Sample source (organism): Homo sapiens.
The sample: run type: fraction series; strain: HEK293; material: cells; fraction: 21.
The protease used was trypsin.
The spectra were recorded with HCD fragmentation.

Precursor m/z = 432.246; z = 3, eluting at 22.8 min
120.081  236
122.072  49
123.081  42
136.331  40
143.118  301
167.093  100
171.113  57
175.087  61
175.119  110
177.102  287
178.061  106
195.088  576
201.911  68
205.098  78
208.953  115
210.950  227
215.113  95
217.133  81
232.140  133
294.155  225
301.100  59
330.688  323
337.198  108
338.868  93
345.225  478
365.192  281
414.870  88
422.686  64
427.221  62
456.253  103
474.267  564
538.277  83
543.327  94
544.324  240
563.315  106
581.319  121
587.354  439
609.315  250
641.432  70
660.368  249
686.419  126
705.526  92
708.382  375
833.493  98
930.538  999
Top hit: AVGHPFVIQ[Deamidated]LGR
ID confidence: firm
Modifications: deamidation on Q9
Molecular formula: C60H95N17O15
Monoisotopic mass: 1293.7194 Da
Neutral mass: 1293.716 Da
Annotation: 175.119 is y1 +R; 232.140 is y2 +G; 345.225 is y3 +L; 474.267 is y4 +Q[Deamidated]; 587.354 is y5 +I; 686.419 is y6 +V; 833.493 is y7 +F; 930.538 is y8 +P; 171.113 is b2 +AV; 365.192 is b4 +GH; 609.315 is b6 +PF; 708.382 is b7 +V; 215.113 is y2-NH3; 456.253 is y4-H2O; 143.118 is a2; 337.198 is a4; 581.319 is a6; 167.093 is int GH-CO; 195.088 is int GH; 294.155 is int VGH; 120.081 is immonium F